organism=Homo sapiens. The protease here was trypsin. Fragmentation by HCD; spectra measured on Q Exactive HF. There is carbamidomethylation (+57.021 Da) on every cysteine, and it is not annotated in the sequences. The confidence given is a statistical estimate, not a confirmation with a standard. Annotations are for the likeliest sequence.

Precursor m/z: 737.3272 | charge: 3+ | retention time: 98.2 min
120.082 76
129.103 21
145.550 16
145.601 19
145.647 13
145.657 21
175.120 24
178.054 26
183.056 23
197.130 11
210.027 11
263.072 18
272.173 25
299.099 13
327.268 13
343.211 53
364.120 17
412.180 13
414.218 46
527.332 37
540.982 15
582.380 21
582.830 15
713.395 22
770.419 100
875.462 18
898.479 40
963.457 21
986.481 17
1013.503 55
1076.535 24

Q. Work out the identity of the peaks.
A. 175.120 -> y1; 263.072 -> b2; 272.173 -> y2; 343.211 -> y3; 364.120 -> b3; 527.332 -> y5; 713.395 -> y7; 770.419 -> y8; 898.479 -> y9; 1013.503 -> y10

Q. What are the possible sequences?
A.
1) M[+15.9949]DTDLETM[+15.9949]DLDQGGEALAPR [confident, 99%]

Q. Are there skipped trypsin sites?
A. None were missed.

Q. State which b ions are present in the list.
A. b2 and b3.

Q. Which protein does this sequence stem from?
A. U5 small nuclear ribonucleoprotein 200 kDa helicase (SNRNP200, O75643), residues 387 to 406.

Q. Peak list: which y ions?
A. y1, y2, y3, y5, y7, y8, y9 and y10.